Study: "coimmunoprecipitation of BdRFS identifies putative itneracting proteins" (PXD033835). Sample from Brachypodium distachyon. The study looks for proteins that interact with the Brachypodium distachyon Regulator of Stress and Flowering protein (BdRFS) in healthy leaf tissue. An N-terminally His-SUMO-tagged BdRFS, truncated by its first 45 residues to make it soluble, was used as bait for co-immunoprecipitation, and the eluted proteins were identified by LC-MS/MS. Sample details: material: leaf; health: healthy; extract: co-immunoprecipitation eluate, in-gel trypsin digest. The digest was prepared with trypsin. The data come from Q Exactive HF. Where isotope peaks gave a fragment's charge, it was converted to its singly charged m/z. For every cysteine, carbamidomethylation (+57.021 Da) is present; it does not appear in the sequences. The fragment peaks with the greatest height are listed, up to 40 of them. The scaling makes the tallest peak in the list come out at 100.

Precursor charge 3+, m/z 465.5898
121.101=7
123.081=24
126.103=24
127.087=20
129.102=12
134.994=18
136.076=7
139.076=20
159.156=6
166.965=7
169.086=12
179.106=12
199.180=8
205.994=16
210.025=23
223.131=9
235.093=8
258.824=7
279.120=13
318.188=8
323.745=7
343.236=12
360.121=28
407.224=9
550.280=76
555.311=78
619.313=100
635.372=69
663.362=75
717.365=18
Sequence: VRFM[+15.9949]IIPDM[+15.9949]LK (very likely, 90%)
Modified residues: oxidation on M4 and oxidation on M9
Explained intensity: 63%
Measured neutral mass: 1393.748 Da
Peak labels:
  129.10 y1-H2O
  343.24 y3-CH4SO
  360.12 int. PDM[+15.9949]
  407.22 y3
  550.28 b4
  555.31 y5-CH4SO
  619.31 y5
  635.37 a5
  663.36 b5